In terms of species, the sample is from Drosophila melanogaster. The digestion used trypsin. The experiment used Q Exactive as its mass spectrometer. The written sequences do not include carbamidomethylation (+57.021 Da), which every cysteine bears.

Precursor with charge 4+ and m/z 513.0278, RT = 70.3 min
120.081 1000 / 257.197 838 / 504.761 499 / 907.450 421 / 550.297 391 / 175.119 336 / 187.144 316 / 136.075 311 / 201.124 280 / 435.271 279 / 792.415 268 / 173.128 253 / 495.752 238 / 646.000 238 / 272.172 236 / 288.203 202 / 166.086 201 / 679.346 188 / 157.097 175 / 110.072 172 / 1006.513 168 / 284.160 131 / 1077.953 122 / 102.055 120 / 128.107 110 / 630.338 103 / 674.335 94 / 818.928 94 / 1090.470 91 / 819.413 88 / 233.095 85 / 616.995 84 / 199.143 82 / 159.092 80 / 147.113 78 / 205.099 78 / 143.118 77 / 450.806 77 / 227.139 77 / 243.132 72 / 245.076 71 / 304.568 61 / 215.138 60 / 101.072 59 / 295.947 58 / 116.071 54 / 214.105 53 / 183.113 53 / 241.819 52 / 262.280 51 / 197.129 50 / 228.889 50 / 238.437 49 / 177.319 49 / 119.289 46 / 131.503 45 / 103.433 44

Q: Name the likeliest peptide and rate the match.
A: LSTLKDEQKVDIEDFLR (very high, 99%)

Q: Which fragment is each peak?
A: 175.12 y_1+, 288.20 y_2+, 435.27 y_3+, 550.30 y_4+, 679.35 y_5+, 792.42 y_6+, 907.45 y_7+, 1006.51 y_8+, 617.00 y_15+++, 646.00 y_16+++, 201.12 b_2+, 183.11 b_2-H2O+, 284.16 b_3-H2O+, 173.13 a_2+, 187.14 internal TL-CO, 197.13 internal TL-H2O, 215.14 internal TL, 243.13 internal IE, 245.08 internal DE, 101.07 immonium Q, 102.06 immonium E, 120.08 immonium F